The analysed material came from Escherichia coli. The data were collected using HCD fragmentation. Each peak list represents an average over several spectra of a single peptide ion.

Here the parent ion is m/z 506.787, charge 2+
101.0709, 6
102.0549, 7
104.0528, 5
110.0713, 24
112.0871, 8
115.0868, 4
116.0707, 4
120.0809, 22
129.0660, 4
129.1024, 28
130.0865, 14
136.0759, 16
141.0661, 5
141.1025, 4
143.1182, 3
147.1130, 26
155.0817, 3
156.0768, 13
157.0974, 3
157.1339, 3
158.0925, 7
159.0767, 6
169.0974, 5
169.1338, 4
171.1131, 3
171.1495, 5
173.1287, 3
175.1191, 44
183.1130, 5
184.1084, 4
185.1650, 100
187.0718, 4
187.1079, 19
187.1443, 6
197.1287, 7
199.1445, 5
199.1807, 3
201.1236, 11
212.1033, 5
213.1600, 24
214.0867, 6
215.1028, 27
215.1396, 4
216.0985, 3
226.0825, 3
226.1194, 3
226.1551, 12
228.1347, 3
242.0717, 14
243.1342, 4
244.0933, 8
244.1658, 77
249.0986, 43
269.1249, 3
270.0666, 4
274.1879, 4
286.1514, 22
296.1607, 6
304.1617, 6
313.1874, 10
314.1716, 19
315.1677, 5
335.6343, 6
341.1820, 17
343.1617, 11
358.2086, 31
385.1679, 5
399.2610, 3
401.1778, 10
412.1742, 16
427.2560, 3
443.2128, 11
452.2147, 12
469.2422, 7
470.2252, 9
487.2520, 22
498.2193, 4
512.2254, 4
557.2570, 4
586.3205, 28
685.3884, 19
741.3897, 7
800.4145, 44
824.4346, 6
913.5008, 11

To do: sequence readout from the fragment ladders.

A precursor at m/z 506.787 with charge 2+ means a neutral mass of 1011.559 Da.

y-ion ladder, read starting at the C-terminus, from H2O plus a proton (19.018):
y1 147.1130: +128.0952 = K
y2 244.1658: +97.0528 = P
y3 358.2086: +114.0428 = N
y4 487.2520: +129.0434 = E
y5 586.3205: +99.0685 = V
y6 685.3884: +99.0679 = V
y7 800.4145: +115.0261 = D
y8 913.5008: +113.0863 = L/I
From the last y ion to the whole peptide (MH+): 99.07 = V

The b ions, taken from the N-terminus, build up from a proton (1.007):
b2 213.1600: +212.1527 = a gap that could be L/I + V
b4 427.2560: +214.0960 = a gap that could be D + V

We match the spectrum to VLDVVENPK, calculated mass 1011.560 Da. The mass differences alone cannot distinguish L from I.

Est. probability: 99%
Peak labels: 147.1130 is y1; 244.1658 is y2; 358.2086 is y3; 487.2520 is y4; 586.3205 is y5; 685.3884 is y6; 800.4145 is y7; 913.5008 is y8; 213.1600 is b2; 427.2560 is b4; 129.1024 is y1-H2O; 130.0865 is y1-NH3; 226.1551 is y2-H2O; 341.1820 is y3-NH3; 469.2422 is y4-H2O; 470.2252 is y4-NH3; 185.1650 is a2; 399.2610 is a4; 171.1495 is int(VV-CO); 184.1084 is int(NP-CO); 187.1079 is int(DV-CO); 199.1445 is int(VV); 212.1033 is int(NP); 215.1028 is int(DV); 216.0985 is int(EN-CO); 226.0825 is int(EN-H2O); 244.0933 is int(EN); 314.1716 is int(DVV); 343.1617 is int(VEN); 443.2128 is int(DVVE); 102.0549 is immonium E